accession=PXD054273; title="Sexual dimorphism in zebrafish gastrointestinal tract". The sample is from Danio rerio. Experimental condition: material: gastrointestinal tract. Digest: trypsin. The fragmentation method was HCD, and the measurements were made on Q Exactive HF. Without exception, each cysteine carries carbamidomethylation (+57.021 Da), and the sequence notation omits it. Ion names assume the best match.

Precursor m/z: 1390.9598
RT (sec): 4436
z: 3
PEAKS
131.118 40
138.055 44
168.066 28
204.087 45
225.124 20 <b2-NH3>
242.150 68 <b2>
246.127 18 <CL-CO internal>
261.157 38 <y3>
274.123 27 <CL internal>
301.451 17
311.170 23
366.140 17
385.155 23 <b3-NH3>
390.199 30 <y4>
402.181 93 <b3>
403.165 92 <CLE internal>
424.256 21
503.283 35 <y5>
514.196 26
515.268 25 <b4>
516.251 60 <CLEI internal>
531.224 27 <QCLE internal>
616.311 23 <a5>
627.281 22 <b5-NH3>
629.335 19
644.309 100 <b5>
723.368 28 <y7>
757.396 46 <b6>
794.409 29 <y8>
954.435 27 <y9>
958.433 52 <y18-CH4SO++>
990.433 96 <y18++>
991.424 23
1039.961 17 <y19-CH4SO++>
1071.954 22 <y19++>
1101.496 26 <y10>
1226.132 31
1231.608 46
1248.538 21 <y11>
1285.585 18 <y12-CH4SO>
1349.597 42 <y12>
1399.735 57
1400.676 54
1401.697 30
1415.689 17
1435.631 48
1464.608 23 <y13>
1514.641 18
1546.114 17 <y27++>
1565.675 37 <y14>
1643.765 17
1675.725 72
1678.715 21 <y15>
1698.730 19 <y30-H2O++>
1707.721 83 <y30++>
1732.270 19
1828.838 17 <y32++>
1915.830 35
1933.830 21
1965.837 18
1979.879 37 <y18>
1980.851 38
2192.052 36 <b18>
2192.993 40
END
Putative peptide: LQCLEIPILSDRDCNNSYPGM[Oxidation]ITDTM[Oxidation]FCAGYLEGGK
How sure: 98%
Mods: oxidation on M21 and oxidation on M26 | Formula: C176H276N46O61S5 | Calculated monoisotopic mass: 4169.8513 Da | Precursor error: +1.5 ppm | Backbone bonds with an ion: 20 of 35 | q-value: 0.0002 | Protein: trypsin (prss59.1, F1R894) | Residues: 154-189 | Organism: Danio rerio | Precursor neutral mass: 4169.858 Da | Order not shown by the fragments: L1-Q2, P7-L9, S10-S17, P19-M21, G30-Y31, G34-K36